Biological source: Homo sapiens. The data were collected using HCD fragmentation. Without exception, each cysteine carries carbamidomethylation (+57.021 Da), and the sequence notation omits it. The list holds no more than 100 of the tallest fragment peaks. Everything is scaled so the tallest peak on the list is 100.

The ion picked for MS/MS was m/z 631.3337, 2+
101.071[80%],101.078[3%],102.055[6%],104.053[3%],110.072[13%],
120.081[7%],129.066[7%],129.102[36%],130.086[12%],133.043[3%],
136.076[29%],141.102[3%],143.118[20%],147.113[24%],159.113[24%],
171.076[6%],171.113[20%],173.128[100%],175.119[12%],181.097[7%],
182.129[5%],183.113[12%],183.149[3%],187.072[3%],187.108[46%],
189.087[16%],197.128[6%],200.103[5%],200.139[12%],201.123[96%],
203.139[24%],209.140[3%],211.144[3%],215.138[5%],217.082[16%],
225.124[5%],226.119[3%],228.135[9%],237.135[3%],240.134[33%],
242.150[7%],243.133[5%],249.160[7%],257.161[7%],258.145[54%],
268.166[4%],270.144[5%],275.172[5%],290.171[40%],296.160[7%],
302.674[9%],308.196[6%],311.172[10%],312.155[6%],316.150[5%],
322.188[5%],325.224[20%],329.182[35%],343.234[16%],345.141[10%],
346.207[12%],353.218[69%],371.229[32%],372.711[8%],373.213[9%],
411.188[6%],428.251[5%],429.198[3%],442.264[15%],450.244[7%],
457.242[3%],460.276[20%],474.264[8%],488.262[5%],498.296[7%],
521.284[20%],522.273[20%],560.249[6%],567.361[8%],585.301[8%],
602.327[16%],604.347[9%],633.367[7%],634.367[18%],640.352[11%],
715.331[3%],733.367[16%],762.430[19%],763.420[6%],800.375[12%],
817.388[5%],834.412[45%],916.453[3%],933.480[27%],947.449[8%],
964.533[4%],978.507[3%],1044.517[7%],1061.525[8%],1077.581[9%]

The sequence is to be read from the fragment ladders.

The precursor's neutral mass is 1260.653 Da, given m/z 631.3337 and charge 2+.

y series, reading in from the C-terminus, initial value water plus a proton (19.018):
y1 147.113: +128.095 = K
y2 275.172: +128.059 = Q
y3 346.207: +71.035 = A
y4 474.264: +128.057 = Q
y5 602.327: +128.063 = Q
y6 733.367: +131.040 = M
y7 834.412: +101.045 = T
y8 933.480: +99.068 = V
Remaining mass between the last y ion and MH+: 328.18 = an open gap

b-ion series, N-terminus onward, starting at 1.007 (a proton):
b2 201.123: +200.116 = a gap (could be L/I + S, or T + V, in either order)
b3 329.182: +128.059 = Q
b4 428.251: +99.069 = V
b 916.453: +488.202 = an open gap
Subtracting water and the last b ion from MH+: 327.20 = an open gap

Putting the steps together: {200.116}QVTMQQAQK. This is not a full sequence.

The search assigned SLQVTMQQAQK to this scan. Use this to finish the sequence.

SL accounts for the 200.116 gap (calc. 200.116).
Whole peptide: calculated 1260.650 Da, measured 1260.653.

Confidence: 99%
Fragment assignments:
173.128,a2
201.123,b2
101.071,imm Q
258.145,y2-NH3
834.412,y7
129.102,y1-H2O
329.182,b3
933.480,y8
147.113,y1
522.273,y9-H2O²⁺
733.367,y6
602.327,y5
442.264,int LQVT
130.086,y1-NH3
183.113,b2-H2O
346.207,y3
311.172,b3-H2O
474.264,y4
585.301,y5-NH3
257.161,y2-H2O
1044.517,y9-NH3
312.155,b3-NH3
817.388,y7-NH3
428.251,b4
275.172,y2
104.053,imm M
457.242,y4-NH3
916.453,b8